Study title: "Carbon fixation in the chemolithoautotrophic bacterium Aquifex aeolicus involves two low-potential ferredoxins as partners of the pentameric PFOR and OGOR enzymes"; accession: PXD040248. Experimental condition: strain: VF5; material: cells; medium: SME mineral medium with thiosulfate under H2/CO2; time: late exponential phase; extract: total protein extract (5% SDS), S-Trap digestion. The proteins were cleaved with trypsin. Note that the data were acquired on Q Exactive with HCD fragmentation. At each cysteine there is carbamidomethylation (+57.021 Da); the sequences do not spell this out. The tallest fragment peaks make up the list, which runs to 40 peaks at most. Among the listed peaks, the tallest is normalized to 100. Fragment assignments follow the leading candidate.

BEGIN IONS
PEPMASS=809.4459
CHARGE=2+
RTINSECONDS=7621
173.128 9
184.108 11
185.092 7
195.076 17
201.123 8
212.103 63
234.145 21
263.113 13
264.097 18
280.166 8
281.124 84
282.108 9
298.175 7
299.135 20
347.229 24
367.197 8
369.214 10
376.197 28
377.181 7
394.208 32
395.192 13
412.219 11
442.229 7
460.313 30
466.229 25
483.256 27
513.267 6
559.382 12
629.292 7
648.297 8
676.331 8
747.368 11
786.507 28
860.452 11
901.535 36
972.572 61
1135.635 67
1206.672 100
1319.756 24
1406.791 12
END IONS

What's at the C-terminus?
Lysine, i.e. K.

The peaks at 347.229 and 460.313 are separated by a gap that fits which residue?
Subtraction gives 113.084, which matches the residue mass of leucine or isoleucine (L/I) (113.084).

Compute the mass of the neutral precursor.
In daltons, 1616.877, from (m/z − 1.00728) × 2.

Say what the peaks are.
- 234.145: y2+ +SK
- 347.229: y3+ +L
- 460.313: y4+ +I
- 559.382: y5+ +V
- 786.507: y8+ +GGL
- 901.535: y9+ +D
- 972.572: y10+ +A
- 1135.635: y11+ +Y
- 1206.672: y12+ +A
- 1319.756: y13+ +I
- 1406.791: y14+ +S
- 212.103: b2+ +NP
- 299.135: b3+ +S
- 412.219: b4+ +I
- 483.256: b5+ +A
- 195.076: b2-NH3+
- 281.124: b3-H2O+
- 282.108: b3-NH3+
- 394.208: b4-H2O+
- 395.192: b4-NH3+
- 466.229: b5-NH3+
- 629.292: b6-NH3+
- 184.108: a2+
- 173.128: internal SI-CO
- 185.092: internal PS
- 201.123: internal SI
- 280.166: internal PSI-H2O
- 298.175: internal PSI
- 369.214: internal PSIA

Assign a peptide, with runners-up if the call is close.
NPSIAYADGGLVILSK, very strong

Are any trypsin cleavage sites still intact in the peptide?
Count: 0.